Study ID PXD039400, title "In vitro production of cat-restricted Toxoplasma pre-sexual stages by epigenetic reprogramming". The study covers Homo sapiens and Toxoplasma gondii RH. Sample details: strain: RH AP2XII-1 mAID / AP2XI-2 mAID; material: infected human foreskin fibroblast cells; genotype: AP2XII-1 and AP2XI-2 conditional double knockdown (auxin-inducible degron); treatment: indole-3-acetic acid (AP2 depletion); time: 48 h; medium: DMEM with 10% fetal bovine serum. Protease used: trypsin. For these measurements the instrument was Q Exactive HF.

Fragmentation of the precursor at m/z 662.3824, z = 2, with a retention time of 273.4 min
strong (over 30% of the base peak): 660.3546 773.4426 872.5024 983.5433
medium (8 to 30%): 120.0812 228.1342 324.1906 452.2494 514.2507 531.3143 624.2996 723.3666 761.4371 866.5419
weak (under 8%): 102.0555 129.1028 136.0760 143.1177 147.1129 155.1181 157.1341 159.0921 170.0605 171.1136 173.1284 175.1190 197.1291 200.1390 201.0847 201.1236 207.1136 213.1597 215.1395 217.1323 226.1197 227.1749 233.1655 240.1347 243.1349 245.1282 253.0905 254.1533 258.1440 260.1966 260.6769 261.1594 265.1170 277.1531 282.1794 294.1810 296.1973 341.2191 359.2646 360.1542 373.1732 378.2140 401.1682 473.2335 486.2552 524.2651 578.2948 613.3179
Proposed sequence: [Gln->pyro-Glu]-QIVQVLEGDVLK
Conf.: confident
Monoisotopic mass: 1322.7446 Da; Precursor error: +4.3 ppm; Share of listed intensity explained: 64%; Cleavages seen: 8 of 11; Precursor neutral mass: 1322.750 Da; Order not fixed by the main ion series: Q1-V3, G8-D9
Ions assigned:
| m/z | ion |
|---|---|
| 773.4426 | y7 |
| 872.5024 | y8 |
| 660.3546 | y6 |
| 983.5433 | y9-NH3 |
| 531.3143 | y5 |
| 452.2494 | b4 |
| 324.1906 | b3 |
| 228.1342 | int VQ |
| 129.1028 | y1-H2O |
| 260.1966 | y2 |
| 359.2646 | y3 |
| 401.1682 | int EGDV |
| 147.1129 | y1 |
| 341.2191 | int IVQ |
| 296.1973 | a3 |
| 243.1349 | int LE |
| 197.1291 | a2 |
| 378.2140 | y7-H2O++ |
| 215.1395 | int LE-CO |
| 200.1390 | int VQ-CO |
| 213.1597 | int IV |
| 207.1136 | b2-H2O |
| 102.0555 | immonium E |